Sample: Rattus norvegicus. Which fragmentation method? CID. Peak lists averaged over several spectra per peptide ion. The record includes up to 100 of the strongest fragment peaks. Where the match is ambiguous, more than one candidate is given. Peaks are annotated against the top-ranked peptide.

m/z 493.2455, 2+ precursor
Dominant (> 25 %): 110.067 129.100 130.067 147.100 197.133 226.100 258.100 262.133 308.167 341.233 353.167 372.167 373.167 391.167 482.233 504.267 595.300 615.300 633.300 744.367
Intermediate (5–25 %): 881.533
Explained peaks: 262.133: y2 | 391.167: y3 | 504.267: y4 | 633.300: y5 | 353.167: b3 | 482.233: b4 | 595.300: b5 | 129.100: y1-H2O | 373.167: y3-H2O | 615.300: y5-H2O | 744.367: y6-NH3 | 372.167: y6-H2O++ | 197.133: a2 | 258.100: QE internal
Peptide candidates: {"Q[Gln->pyro-Glu]LQELEDK": 0.99}
Theoretical neutral mass: 984.4764 Da | From protein: Neurofilament light polypeptide (Nefl, P19527) | Species: Rattus norvegicus | Order taken from the database: Q1-Q3, D7-K8